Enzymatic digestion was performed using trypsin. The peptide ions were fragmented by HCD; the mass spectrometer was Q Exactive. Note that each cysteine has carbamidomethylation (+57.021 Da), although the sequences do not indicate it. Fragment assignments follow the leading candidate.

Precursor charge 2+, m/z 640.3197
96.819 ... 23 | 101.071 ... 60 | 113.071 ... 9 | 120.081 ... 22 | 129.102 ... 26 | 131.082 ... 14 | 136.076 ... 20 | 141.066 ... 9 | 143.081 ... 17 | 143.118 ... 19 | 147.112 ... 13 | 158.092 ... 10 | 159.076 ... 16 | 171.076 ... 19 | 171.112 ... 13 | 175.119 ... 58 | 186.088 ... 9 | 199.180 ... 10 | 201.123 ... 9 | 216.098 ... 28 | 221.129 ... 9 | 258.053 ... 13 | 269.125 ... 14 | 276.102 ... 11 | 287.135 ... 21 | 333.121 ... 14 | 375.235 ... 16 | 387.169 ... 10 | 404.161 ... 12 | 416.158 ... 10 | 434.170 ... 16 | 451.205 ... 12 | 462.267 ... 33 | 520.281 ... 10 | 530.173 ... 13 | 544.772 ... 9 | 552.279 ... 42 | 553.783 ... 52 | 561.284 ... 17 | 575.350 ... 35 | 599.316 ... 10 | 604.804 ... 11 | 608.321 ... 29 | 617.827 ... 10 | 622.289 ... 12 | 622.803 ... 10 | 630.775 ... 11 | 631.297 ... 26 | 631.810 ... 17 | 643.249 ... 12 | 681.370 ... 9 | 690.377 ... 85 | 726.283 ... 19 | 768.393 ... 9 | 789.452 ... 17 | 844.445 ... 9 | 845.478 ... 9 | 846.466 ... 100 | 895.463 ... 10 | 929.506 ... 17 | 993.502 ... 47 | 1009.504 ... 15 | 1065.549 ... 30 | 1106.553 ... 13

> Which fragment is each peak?
101.071: immonium Q; 131.082: a2+; 141.066: b2-H2O+; 158.092: y1-NH3+; 159.076: b2+; 175.119: y1+; 201.123: internal LS; 216.098: internal SQ; 269.125: b3-H2O+; 276.102: internal QM(ox); 287.135: b3+; 333.121: internal QM(ox)G; 375.235: y3+; 416.158: b4-H2O+; 434.170: b4+; 462.267: y4+; 552.279: y10-H2O++; 561.284: y10++; 575.350: y5+; 604.804: y11++; 608.321: precursor-CH4SO++; 631.810: precursor-NH3++; 690.377: y6+; 789.452: y7+; 846.466: y8+; 929.506: y9-CH4SO+; 993.502: y9+

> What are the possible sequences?
#1 ASQM(ox)GVDLSTVR: near certain

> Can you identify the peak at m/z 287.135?
You are looking at b3+ at m/z 287.135, which corresponds to the first 3 residues (ASQ), charge 1+.

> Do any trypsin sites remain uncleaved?
No site was missed.

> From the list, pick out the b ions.
b2, b3 and b4.